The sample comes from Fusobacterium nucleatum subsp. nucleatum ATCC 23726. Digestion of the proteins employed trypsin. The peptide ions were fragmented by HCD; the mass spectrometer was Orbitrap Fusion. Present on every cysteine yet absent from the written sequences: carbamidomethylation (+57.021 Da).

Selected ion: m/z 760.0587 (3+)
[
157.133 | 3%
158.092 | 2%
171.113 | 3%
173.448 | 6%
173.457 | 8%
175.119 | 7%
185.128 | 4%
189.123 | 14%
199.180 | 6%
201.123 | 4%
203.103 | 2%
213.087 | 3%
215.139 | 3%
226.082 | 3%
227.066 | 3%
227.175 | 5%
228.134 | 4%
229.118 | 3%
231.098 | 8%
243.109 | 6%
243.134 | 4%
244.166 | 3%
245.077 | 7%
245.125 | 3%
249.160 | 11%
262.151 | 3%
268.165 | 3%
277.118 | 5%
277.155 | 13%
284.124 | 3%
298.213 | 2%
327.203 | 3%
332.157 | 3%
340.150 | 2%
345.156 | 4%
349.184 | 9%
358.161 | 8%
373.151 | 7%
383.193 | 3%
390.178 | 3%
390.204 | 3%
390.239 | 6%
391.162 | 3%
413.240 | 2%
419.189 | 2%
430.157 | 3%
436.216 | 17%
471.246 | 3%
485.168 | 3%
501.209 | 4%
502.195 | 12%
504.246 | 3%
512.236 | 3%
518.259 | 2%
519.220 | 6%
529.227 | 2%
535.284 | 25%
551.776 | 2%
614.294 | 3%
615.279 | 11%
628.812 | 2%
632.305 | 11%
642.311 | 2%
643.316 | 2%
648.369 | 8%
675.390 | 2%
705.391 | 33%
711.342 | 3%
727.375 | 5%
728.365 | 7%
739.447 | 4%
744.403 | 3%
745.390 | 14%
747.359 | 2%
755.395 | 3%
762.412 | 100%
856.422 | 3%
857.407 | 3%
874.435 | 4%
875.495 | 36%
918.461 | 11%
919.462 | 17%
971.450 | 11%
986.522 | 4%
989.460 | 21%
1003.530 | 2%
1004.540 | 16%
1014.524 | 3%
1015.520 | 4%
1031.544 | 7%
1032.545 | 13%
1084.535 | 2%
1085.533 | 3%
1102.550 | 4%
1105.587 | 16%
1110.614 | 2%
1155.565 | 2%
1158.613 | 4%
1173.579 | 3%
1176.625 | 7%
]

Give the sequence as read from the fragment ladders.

Precursor record: m/z 760.0587 | charge 3+ | neutral mass 2277.154 Da.

y ions, from the C-terminus, starting at water plus a proton (19.018):
y1 175.119: +156.101 = R
y2 262.151: +87.032 = S
y3 349.184: +87.033 = S
y4 436.216: +87.032 = S
y5 535.284: +99.068 = V
y6 648.369: +113.085 = L/I
y7 705.391: +57.022 = G
y8 762.412: +57.021 = G
y9 875.495: +113.083 = L/I
y10 1004.540: +129.045 = E
y11 1105.587: +101.047 = T
y12 1176.625: +71.038 = A
Last y ion to whole peptide (MH+): 1101.54 = residues not identified by this step

b series from the N-terminal end, starting value H+ (1.007):
b2 243.109: +242.102 = a gap, perhaps N + Q
b3 390.178: +147.069 = F
b4 519.220: +129.042 = E
b5 632.305: +113.085 = L/I
b6 745.390: +113.085 = L/I
b7 874.435: +129.045 = E
b8 989.460: +115.025 = D
b9 1102.550: +113.090 = L/I
b10 1173.579: +71.029 = A

The steps fix [gap 242.102]FELLEDLATELGGLVSSSR, where a mass stands for residues that they leave open. Leu and Ile weigh the same, so both are written L.

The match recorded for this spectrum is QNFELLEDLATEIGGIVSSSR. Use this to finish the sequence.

- QN: calculated 242.102, observed 242.102
Total: 2277.149 Da calculated, 2277.154 Da from the precursor.

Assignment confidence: very strong
Ions assigned:
175.119: y1 +R
262.151: y2 +S
349.184: y3 +S
436.216: y4 +S
535.284: y5 +V
648.369: y6 +I
705.391: y7 +G
762.412: y8 +G
875.495: y9 +I
1004.540: y10 +E
1105.587: y11 +T
1176.625: y12 +A
243.109: b2 +QN
390.178: b3 +F
519.220: b4 +E
632.305: b5 +L
745.390: b6 +L
874.435: b7 +E
989.460: b8 +D
1102.550: b9 +L
1173.579: b10 +A
158.092: y1-NH3
245.125: y2-NH3
332.157: y3-NH3
419.189: y4-NH3
518.259: y5-NH3
744.403: y8-H2O
986.522: y10-H2O
1158.613: y12-H2O
226.082: b2-NH3
373.151: b3-NH3
501.209: b4-H2O
502.195: b4-NH3
614.294: b5-H2O
615.279: b5-NH3
727.375: b6-H2O
728.365: b6-NH3
856.422: b7-H2O
857.407: b7-NH3
971.450: b8-H2O
1084.535: b9-H2O
1155.565: b10-H2O
157.133: int. LA-CO
171.113: int. IG
185.128: int. LA
199.180: int. LL-CO
201.123: int. DL-CO
203.103: int. TE-CO
213.087: int. TE-H2O
215.139: int. EL-CO
227.066: int. ED-H2O
227.175: int. LL
228.134: int. IGG
229.118: int. DL
231.098: int. TE
243.134: int. EL
245.077: int. ED
277.118: int. FE
327.203: int. GGIV
340.150: int. LED-H2O
358.161: int. LED
390.204: int. FEL
391.162: int. NFE
471.246: int. LLED
504.246: int. NFEL
1085.533: b9-H2O M+1